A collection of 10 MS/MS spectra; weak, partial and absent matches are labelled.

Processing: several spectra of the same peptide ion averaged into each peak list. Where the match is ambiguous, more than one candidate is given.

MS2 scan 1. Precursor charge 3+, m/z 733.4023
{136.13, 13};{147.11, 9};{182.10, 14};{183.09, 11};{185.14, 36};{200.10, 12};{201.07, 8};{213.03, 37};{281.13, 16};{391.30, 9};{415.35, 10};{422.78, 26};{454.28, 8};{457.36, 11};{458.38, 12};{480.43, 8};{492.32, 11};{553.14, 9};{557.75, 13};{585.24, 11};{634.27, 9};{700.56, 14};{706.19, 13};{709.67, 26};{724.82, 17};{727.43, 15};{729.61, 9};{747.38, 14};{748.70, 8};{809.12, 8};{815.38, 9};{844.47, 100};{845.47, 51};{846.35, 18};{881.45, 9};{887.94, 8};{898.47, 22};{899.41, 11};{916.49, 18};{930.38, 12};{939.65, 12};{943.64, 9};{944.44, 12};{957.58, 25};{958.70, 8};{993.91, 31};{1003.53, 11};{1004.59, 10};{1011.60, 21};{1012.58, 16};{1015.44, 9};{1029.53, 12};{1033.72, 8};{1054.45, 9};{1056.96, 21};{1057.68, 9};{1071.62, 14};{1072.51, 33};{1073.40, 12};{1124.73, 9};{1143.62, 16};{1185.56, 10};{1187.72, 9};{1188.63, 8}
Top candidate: VLVN(deam)DKGGNLMVLPLDQMLK
Reliability: 0.80
Next best: VLVNDKGGN(deam)LMVLPLDQMLK, 0.20
Identified fragments under the best match:
844.47,y7
845.47,y7+i
213.03,b2
185.14,a2
993.91,y18^2
422.78,y7^2
957.58,y8
898.47,b9
1011.60,b10
1012.58,b10+i
727.43,b7
747.38,y6
899.41,b9+i
147.11,y1
391.30,y3
1187.72,y10
634.27,y5
881.45,b9-NH3
958.70,y8+i
1188.63,y10+i

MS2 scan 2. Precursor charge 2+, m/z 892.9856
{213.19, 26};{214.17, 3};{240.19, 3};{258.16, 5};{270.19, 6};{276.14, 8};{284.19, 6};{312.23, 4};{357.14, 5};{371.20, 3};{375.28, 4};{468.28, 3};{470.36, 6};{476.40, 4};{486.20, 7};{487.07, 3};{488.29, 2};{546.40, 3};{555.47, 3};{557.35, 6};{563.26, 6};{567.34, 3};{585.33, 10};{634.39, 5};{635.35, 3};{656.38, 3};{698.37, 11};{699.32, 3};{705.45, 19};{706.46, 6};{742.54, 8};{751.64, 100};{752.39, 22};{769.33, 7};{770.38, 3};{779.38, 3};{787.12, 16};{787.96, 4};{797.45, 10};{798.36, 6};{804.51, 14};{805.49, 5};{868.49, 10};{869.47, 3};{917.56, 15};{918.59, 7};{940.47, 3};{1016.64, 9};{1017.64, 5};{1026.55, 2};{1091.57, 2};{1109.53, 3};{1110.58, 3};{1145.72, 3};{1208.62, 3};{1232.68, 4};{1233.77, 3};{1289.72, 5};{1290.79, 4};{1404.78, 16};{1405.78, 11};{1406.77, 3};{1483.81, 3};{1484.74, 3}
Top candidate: VIAPN(deam)GSEVLVAASTVEK
Reliability: 0.99
PTMs: deamidation on N5; Residues the ladder does not order: V1-I2, E17-K18
Identified fragments:
751.64,y15^2
213.19,b2
752.39,b8-NH3
705.45,y7
787.12,y16^2
1404.78,y14
917.56,y9
804.51,y8
1405.78,y14+i
868.49,b9
1016.64,y10
276.14,y2
918.59,y9+i
769.33,b8
563.26,y5
284.19,b3
706.46,y7+i
805.49,y8+i
258.16,y2-H2O
634.39,y6
1017.64,y10+i
1289.72,y13
375.28,y3
1232.68,y12
1290.79,y13+i
476.40,y4
1145.72,y11
546.40,y5-NH3
1233.77,y12+i
1484.74,y15-NH3
770.38,b8+i
869.47,b9+i
468.28,a5
1483.81,y15-H2O

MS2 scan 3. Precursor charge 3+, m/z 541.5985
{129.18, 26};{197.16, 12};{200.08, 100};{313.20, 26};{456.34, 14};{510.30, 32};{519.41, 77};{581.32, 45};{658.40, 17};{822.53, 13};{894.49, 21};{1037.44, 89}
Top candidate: SGTLNIAGN(deam)HFDFTK
Reliability: 0.60
Next best: another sequence or form, 0.40
Identified fragments:
1037.44,y9
519.41,y9^2
510.30,y4
129.18,y1-H2O
456.34,b5-NH3

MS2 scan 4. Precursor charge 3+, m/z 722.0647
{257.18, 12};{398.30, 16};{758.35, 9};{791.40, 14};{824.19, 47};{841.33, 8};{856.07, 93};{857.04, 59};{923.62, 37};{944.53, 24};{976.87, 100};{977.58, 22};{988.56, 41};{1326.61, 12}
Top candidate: VLGAIGVVETTHPVNM(ox)AALQK
Reliability: 0.60
Next best: another sequence or form, 0.40
Identified fragments:
976.87,y19^2
856.07,y16^2
791.40,y7
257.18,y2-H2O
1326.61,y12

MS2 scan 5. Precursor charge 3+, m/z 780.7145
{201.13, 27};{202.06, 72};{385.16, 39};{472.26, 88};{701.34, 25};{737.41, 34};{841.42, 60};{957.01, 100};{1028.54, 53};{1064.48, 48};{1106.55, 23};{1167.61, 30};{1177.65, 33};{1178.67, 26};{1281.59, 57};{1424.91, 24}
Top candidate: SNDIPGAFDAANSMLVQHPEVK
Reliability: 0.60
Next best: another sequence or form, 0.40
Identified fragments:
472.26,y4
202.06,b2
1281.59,y11
737.41,y6
1167.61,y10

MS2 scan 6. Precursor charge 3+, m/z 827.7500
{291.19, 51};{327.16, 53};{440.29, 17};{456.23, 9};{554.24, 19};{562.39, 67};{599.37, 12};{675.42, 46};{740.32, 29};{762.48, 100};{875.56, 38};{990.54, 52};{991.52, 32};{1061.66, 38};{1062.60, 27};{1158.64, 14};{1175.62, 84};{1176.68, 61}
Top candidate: STETLSFTPDNINADISLGTLSGK
Reliability: 0.90
PTMs: none; Residues the ladder does not order: S1-I12, G19-L21, S22-K24
Identified fragments:
762.48,y8
1175.62,y12
562.39,y6
1176.68,y12+i
990.54,y10
291.19,y3
675.42,y7
875.56,y9
1061.66,y11
991.52,y10+i
1062.60,y11+i
1158.64,y12-NH3

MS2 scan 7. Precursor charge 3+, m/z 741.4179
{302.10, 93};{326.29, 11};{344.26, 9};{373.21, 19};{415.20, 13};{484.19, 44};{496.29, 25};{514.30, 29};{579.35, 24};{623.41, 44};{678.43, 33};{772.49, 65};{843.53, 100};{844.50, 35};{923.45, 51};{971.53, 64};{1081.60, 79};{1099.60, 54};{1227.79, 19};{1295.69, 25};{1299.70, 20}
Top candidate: VIETATVPLAQQQAN(deam)ALLNVK
Reliability: 0.45
Next best: VIETATVPLAQQQANALLN(deam)VK, 0.45
Identified fragments under the best match:
843.53,y8
772.49,y7
971.53,y9
1099.60,y10
844.50,y8+i
514.30,b5
496.29,b5-H2O
1227.79,y11
415.20,a4

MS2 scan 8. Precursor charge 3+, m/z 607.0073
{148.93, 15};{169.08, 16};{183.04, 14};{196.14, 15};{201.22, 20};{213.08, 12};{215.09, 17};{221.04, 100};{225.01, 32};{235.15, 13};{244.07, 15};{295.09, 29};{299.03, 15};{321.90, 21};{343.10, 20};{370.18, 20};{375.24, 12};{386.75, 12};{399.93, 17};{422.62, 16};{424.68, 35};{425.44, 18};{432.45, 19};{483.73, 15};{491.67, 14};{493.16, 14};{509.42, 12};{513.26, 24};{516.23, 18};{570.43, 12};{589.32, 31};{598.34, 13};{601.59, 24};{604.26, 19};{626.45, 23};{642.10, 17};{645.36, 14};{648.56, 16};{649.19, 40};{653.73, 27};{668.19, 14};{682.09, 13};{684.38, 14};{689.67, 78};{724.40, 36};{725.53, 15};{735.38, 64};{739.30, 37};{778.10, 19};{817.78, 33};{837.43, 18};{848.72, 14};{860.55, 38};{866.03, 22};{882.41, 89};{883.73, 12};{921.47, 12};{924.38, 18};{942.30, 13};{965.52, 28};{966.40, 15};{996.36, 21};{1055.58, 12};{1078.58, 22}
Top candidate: VN(deam)QVAEVLQLAHLLDR
Reliability: 0.99
PTMs: deamidation on N2; Residues the ladder does not order: A11-H12, L13-R16
Identified fragments:
689.67,y12^2
860.55,y15^2
739.30,y13^2
724.40,y6
589.32,y10^2
965.52,y8
513.26,b5
1078.58,y9
343.10,b3
837.43,y7
516.23,y4
215.09,b2
725.53,y6+i
966.40,y8+i
483.73,y8^2
491.67,b9^2

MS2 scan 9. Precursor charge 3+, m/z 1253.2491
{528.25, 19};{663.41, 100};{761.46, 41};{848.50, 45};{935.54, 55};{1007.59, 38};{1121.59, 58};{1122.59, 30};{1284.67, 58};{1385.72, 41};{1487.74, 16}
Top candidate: TLVYC(cam)SEGSPEGFNPQLFTSGTTYDASSVPLYNR
Reliability: 0.60
Next best: another sequence or form, 0.40
Identified fragments:
1121.59,y10
1284.67,y11
935.54,y8
848.50,y7
1385.72,y12
761.46,y6
1122.59,y10+i

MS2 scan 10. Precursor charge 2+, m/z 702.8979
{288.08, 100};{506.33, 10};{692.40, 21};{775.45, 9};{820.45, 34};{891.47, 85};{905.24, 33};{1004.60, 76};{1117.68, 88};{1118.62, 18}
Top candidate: TWLLAQADFLVK
Reliability: 0.99
PTMs: none; Residues the ladder does not order: T1-W2, A7-D8, F9-K12
Identified fragments:
288.08,b2
1117.68,y10
891.47,y8
1004.60,y9
820.45,y7
692.40,y6
1118.62,y10+i
506.33,y4

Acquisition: Organism(s): Escherichia coli. Fragmented by HCD. Fragment tolerance: 0.5 m/z.